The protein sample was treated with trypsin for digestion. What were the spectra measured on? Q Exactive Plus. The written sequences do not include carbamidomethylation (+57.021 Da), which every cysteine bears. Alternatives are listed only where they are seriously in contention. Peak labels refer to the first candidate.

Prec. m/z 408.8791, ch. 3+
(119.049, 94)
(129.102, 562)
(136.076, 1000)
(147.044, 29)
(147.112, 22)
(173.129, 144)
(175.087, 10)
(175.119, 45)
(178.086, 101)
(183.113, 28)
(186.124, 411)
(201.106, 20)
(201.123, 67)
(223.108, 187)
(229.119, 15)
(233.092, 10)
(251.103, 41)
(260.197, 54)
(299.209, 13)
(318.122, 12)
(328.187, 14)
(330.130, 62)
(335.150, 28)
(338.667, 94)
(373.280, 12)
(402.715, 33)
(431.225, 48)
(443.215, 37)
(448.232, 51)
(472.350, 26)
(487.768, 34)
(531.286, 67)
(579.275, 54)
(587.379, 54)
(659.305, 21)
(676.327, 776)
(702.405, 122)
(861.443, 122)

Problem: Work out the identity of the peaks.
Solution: Imm-Y = 136.076, y5+ = 676.327, internal-GK = 186.124, a2+ = 223.108, internal-SL-CO = 173.129, y7+ = 861.443, y5++ = 338.667, internal-SL = 201.123, y9++ = 531.286, y4+ = 579.275, y3+ = 448.232, y7++ = 431.225, y1+ = 175.119, b2+ = 251.103, y8++ = 487.768, y6++ = 402.715, internal-SL-H2O = 183.113, y2+ = 335.150, y5-NH3+ = 659.305, internal-LGK = 299.209, y2-NH3+ = 318.122, b2-H2O+ = 233.092

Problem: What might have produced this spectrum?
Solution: YSLGKPMLCR
How sure: 99%

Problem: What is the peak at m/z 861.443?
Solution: m/z 861.443: y7+, the last 7 residues (GKPMLCR), charge 1+.

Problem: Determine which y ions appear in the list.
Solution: y1, y2, y3, y4, y5, y6, y7, y8 and y9.

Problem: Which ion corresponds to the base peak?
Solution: The peak at m/z 136.076 belongs to Imm-Y, i.e. the immonium ion of tyrosine.